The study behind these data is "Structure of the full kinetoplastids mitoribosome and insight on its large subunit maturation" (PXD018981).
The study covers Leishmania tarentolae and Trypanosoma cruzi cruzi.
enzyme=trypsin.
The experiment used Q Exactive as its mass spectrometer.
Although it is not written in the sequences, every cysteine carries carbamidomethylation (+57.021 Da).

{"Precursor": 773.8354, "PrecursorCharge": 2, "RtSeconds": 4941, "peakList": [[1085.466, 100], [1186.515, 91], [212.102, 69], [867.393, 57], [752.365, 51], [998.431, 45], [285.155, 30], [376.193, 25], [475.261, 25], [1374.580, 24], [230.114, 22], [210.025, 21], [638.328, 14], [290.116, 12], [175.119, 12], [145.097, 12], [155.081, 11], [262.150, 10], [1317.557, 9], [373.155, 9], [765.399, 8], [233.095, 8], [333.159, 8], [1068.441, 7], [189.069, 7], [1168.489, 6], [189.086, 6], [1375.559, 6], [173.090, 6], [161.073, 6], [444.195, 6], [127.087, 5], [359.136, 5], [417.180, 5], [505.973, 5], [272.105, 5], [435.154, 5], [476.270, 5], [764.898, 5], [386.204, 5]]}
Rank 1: ATGMTSMDNYVNSR, probability 99%
Formula: C61H99N19O24S2 | Monoisotopic mass: 1545.6552 Da | Precursor mass error: +0.7 ppm | Cleavages seen: 12 of 13 | Precursor neutral mass: 1545.656 Da | Order not fixed by the main ion series: A1-T2
Peak labels: 1085.466 y9; 1186.515 y10; 212.102 b3-H2O; 867.393 y7; 752.365 y6; 998.431 y8; 376.193 y3; 475.261 y4; 1374.580 y12; 230.114 b3; 638.328 y5; 290.116 int TGM; 175.119 y1; 145.097 a2; 155.081 b2-H2O; 262.150 y2; 1317.557 y11; 233.095 int MT; 1068.441 y9-NH3; 189.069 int GM; 1168.489 y10-H2O; 189.086 int TS; 173.090 b2; 161.073 int GM-CO; 444.195 b5-H2O; 272.105 int TGM-H2O; 435.154 int TSMD